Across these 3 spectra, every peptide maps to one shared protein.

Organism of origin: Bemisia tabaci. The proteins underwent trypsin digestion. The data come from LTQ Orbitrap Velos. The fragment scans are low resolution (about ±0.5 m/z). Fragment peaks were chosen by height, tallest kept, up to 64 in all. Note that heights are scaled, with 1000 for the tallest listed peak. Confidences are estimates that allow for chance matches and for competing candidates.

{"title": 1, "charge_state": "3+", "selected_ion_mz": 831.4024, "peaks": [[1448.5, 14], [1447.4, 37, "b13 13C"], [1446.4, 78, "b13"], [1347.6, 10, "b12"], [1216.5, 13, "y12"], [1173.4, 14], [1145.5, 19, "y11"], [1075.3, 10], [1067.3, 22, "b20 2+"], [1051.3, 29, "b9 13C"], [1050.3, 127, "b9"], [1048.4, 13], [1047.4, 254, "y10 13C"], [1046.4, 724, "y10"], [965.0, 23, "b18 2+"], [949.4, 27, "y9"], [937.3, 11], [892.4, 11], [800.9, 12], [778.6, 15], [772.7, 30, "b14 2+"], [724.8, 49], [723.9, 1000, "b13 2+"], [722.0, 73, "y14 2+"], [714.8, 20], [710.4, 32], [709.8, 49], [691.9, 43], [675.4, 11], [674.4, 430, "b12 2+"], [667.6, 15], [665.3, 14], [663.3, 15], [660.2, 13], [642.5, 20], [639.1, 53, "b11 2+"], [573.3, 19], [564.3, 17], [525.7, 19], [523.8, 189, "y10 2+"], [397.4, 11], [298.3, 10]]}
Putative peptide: SVEM[+15.9949]HHEALPEAVPGDNVGFNVK, secure

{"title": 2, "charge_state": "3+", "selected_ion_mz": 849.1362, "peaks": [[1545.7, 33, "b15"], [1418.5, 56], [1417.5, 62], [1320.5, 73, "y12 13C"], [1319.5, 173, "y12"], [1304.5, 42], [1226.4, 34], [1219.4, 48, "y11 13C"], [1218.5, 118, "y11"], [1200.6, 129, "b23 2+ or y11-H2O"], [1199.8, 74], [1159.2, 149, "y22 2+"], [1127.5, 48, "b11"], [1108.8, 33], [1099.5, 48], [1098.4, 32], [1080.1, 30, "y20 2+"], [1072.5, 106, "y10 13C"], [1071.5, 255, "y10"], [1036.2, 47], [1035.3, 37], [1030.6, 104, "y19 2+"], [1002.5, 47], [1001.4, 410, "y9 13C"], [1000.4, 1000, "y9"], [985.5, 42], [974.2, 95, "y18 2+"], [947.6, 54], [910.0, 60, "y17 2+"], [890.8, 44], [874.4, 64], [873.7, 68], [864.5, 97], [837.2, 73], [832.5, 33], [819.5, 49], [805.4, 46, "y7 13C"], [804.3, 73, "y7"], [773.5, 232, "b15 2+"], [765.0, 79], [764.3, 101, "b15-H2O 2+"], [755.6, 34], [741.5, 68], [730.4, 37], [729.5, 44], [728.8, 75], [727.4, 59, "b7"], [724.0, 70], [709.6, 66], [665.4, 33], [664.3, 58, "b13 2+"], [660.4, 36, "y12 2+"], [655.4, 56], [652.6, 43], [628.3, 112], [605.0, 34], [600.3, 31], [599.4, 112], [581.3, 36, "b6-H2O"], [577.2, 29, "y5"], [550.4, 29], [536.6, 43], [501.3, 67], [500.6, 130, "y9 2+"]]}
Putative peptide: VETGVIKPGM[+15.9949]VVTFAPVNLTTEVK, secure

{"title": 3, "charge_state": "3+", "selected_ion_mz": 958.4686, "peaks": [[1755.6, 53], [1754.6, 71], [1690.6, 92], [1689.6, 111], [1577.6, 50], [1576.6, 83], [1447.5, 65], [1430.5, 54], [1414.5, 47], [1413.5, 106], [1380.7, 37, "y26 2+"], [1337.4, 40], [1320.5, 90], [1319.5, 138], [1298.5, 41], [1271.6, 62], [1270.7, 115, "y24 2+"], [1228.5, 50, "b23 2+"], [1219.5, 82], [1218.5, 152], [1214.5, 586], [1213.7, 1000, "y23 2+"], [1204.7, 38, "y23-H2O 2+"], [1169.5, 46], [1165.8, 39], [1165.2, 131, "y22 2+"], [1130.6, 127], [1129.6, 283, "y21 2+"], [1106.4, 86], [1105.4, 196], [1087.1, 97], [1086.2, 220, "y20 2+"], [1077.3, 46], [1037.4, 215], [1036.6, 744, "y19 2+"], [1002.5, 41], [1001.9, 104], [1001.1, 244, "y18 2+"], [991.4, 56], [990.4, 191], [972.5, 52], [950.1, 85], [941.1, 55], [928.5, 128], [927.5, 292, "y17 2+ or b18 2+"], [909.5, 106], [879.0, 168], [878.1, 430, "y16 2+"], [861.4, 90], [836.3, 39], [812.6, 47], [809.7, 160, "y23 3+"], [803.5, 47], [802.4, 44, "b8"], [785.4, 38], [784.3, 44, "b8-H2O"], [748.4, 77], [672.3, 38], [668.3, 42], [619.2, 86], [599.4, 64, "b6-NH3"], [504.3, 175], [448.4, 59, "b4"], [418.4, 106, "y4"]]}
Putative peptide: IGYNPASVAFVPISGWHGDNMLEPSSK, secure

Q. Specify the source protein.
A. Elongation factor 1-alpha (BEMITA_LOCUS5462, A0A9P0F055).

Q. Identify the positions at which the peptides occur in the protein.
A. IGYNPASVAFVPISGWHGDNMLEPSSK (181-207), VETGVIKPGMVVTFAPVNLTTEVK (267-290), SVEMHHEALPEAVPGDNVGFNVK (291-313).

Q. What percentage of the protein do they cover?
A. They cover 16% of the protein, 74 of its 476 residues.